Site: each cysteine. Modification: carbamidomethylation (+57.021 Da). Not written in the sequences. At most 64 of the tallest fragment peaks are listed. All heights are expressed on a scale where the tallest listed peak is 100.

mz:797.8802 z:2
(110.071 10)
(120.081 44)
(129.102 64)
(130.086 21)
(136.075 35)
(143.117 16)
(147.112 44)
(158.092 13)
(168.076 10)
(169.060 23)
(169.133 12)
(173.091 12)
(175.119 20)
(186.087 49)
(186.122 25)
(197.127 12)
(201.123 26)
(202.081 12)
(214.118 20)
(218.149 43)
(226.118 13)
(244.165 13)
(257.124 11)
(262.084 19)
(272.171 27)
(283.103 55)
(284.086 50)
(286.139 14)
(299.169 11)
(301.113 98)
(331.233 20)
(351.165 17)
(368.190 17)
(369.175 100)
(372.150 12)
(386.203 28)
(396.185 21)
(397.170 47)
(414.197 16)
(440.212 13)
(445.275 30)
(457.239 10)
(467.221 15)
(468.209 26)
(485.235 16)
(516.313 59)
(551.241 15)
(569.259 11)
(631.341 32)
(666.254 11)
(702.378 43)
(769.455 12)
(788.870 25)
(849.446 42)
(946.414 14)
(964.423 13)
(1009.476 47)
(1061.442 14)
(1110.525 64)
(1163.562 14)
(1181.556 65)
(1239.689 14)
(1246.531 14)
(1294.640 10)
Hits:
1. QGDIATCFADANLAK [0.99]
Elemental formula: C67H107N19O24S
Calculated monoisotopic mass: 1593.7457 Da
Cleavages seen: 13 of 14
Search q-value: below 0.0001
Taxon: Phaeodactylum tricornutum
Measured neutral mass: 1593.746 Da
Peaks accounted for:
ion	m/z
y(1)	147.112
y(2)	218.149
y(3)	331.233
y(4)	445.275
y(5)	516.313
y(6)	631.341
y(7)	702.378
y(8)	849.446
y(9)	1009.476
y(10)	1110.525
y(11)	1181.556
y(12)	1294.640
b(2)	186.087
b(3)	301.113
b(4)	414.197
b(5)	485.235
b(9)	964.423
y(1)-H2O	129.102
y(1)-NH3	130.086
y(2)-NH3	201.123
y(11)-H2O	1163.562
b(2)-H2O	168.076
b(2)-NH3	169.060
b(3)-H2O	283.103
b(3)-NH3	284.086
b(4)-H2O	396.185
b(4)-NH3	397.170
b(5)-H2O	467.221
b(5)-NH3	468.209
b(6)-NH3	569.259
b(9)-H2O	946.414
b(10)-H2O	1061.442
a(2)	158.092
a(4)	386.203
a(5)	457.239
p-H2O 2+	788.870
internal AT	173.091
internal TC	262.084
internal GDI	286.139
internal ANL	299.169
internal ADAN	372.150
imm(F)	120.081

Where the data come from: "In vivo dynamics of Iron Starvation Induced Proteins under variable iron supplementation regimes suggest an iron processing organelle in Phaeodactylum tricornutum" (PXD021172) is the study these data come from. The sample comes from Phaeodactylum tricornutum. Sample details: material: cells. Peptides were produced with trypsin as the protease. MS/MS acquired on Q Exactive Plus.